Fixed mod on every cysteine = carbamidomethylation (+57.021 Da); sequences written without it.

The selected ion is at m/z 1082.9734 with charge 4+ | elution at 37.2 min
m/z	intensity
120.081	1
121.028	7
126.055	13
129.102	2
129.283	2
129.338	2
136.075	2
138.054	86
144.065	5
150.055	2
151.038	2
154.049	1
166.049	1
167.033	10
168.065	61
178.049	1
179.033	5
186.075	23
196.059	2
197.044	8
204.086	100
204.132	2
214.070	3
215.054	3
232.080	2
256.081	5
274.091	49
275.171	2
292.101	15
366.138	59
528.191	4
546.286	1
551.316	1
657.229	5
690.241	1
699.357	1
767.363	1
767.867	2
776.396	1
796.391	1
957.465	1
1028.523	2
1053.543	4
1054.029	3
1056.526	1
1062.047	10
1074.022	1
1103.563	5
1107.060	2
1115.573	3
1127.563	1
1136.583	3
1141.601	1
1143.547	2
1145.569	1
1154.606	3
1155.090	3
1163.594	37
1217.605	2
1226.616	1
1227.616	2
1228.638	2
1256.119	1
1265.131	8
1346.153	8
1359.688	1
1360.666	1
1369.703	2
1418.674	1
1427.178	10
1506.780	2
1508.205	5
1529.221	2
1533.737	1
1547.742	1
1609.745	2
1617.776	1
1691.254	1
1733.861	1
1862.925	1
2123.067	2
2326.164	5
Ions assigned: 129.102 (y1-H2O) | 138.054 (HexNAc fragment) | 144.065 (HexNAc fragment) | 168.065 (HexNAc-2H2O) | 186.075 (HexNAc-H2O) | 204.086 (HexNAc) | 274.091 (NeuAc-H2O) | 292.101 (NeuAc) | 366.138 (HexHexNAc) | 528.191 (Hex2HexNAc) | 657.229 (HexHexNAcNeuAc) | 699.357 (b6) | 1028.523 (b9) | 1062.047 (Y0++) | 1143.547 (b10) | 1163.594 (Y1++) | 1265.131 (Y2++) | 1346.153 (Y3++) | 1369.703 (b12) | 1427.178 (Y4++) | 1506.780 (b13) | 1508.205 (Y5++) | 1862.925 (b16) | 2123.067 (Y0) | 2326.164 (Y1)
Peptide call: VDKDLQSLEDILHQVEN[Glycan:HexNAc4Hex5NeuAc2]K as its M+1 isotope
P(correct): 0.90
Runners-up: none found
Mods: an N-glycan of composition HexNAc4Hex5NeuAc2 on N17 | Intensity explained: 78% | Bonds covered: 6 of 17 | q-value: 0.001

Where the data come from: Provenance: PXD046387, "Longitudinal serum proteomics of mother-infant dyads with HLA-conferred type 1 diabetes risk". The sample under study is from Homo sapiens. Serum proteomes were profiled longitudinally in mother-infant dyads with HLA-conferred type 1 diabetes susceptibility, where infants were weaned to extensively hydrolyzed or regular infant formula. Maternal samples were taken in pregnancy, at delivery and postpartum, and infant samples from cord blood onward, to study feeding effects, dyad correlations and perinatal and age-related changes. The sample: material: cord blood serum; clinical group: HLA-conferred type 1 diabetes risk; time: birth. Digestion was done with trypsin. Fragment spectra were generated by HCD and measured on Q Exactive HF.